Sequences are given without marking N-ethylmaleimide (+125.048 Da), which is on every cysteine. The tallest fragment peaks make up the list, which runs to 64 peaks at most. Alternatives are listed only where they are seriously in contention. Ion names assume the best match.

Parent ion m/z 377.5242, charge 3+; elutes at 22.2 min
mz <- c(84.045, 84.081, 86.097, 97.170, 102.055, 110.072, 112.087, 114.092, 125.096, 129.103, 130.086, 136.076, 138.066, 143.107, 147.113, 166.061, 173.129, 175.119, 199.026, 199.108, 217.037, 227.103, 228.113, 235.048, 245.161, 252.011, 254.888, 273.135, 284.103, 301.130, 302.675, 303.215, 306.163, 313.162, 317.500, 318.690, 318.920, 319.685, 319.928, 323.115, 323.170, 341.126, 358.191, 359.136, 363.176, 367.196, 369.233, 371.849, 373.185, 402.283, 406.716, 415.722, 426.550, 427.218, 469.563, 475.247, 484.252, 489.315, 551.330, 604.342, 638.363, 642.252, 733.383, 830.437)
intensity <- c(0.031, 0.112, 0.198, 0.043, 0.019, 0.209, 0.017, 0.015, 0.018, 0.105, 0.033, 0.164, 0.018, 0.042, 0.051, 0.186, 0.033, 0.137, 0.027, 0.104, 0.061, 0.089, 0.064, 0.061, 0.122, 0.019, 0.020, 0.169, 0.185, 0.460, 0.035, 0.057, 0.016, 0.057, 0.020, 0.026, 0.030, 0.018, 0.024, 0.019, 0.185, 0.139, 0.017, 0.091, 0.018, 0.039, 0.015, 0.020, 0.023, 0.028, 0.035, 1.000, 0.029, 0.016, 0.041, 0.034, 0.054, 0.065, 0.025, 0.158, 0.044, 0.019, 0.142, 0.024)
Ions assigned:
y1 +R: 175.119
y2 +K: 303.215
y3 +V: 402.283
y4 +S: 489.315
y4^2: 245.161
y5 +D: 604.342
y5^2: 302.675
y6 +E: 733.383
y6^2: 367.196
y7 +P: 830.437
y7^2: 415.722
y8^2 +H: 484.252
y8^3: 323.170
b2 +YH: 301.130
b5 +PED: 642.252
y6-18^2: 358.191
y7-18^2: 406.716
y8-18^2: 475.247
a2: 273.135
precursor-17^3: 371.849
PE-28 internal: 199.108
PE internal: 227.103
immonium E-18: 84.045
immonium K-17: 84.081
immonium E: 102.055
immonium H: 110.072
immonium R-17: 112.087
immonium Y: 136.076
Assignment: YHPEDSVKR
ID confidence: high, 99%
Next best: none
Precursor error: -0.8 ppm
Share of listed intensity explained: 66%
Bonds covered: 8 of 8
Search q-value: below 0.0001
Source protein: Serrate RNA effector molecule homolog (Ars2, Q9V9K7)
Position in protein: 207-215
Taxon: Drosophila melanogaster
Measured neutral mass: 1129.551 Da
Residues whose order the peaks leave open: none

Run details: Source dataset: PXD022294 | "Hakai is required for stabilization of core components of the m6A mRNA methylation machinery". Sample: Drosophila melanogaster. Conditions of this sample: strain: S2R+; material: cells; genotype: control knockdown (lacZ dsRNA). Proteins were subjected to digestion with trypsin. Instrument = Q Exactive Plus; fragmentation = HCD.